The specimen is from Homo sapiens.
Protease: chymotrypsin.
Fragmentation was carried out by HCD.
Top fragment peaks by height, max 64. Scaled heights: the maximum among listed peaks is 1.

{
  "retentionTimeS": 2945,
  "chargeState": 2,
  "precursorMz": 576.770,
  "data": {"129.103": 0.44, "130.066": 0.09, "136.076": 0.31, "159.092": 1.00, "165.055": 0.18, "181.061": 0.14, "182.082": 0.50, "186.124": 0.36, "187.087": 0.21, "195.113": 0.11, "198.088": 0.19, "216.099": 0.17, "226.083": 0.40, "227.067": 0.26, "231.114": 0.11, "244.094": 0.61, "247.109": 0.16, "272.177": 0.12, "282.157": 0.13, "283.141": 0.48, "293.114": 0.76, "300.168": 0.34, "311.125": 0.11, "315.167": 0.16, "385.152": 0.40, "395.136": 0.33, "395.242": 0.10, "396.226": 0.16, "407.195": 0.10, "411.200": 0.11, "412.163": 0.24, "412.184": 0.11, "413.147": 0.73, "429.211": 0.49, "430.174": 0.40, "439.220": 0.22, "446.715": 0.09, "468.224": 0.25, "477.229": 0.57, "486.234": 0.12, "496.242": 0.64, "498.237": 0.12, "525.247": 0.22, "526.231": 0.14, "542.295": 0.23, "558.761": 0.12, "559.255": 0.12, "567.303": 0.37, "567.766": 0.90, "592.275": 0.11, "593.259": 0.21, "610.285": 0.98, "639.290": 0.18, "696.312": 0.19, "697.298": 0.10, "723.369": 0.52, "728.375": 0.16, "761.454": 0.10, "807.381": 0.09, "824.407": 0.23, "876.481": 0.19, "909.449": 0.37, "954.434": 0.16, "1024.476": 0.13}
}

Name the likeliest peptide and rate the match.
1) QDWLNGKEY | 99%

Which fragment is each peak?
| m/z | ion |
|---|---|
| 182.082 | y1 |
| 311.125 | y2 |
| 439.220 | y3 |
| 496.242 | y4 |
| 610.285 | y5 |
| 723.369 | y6 |
| 909.449 | y7 |
| 1024.476 | y8 |
| 244.094 | b2 |
| 430.174 | b3 |
| 486.234 | b8^2 |
| 293.114 | y2-H2O |
| 592.275 | y5-H2O |
| 593.259 | y5-NH3 |
| 446.715 | y7-NH3^2 |
| 226.083 | b2-H2O |
| 227.067 | b2-NH3 |
| 412.163 | b3-H2O |
| 413.147 | b3-NH3 |
| 525.247 | b4-H2O |
| 526.231 | b4-NH3 |
| 639.290 | b5-H2O |
| 696.312 | b6-H2O |
| 697.298 | b6-NH3 |
| 824.407 | b7-H2O |
| 954.434 | b8-NH3 |
| 477.229 | b8-H2O^2 |
| 216.099 | a2 |
| 567.766 | precursor-H2O^2 |
| 186.124 | int GK |
| 300.168 | int NGK |
| 315.167 | int GKE |
| 429.211 | int NGKE |
| 136.076 | immonium Y |
| 159.092 | immonium W |

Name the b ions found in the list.
b2, b3 and b8.

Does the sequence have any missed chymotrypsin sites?
No cut occurred after W3 and L4, so the count is 2.

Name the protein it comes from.
Immunoglobulin gamma-1 heavy chain (P0DOX5), residues 313 to 321 (other genes whose proteins hold it: 4).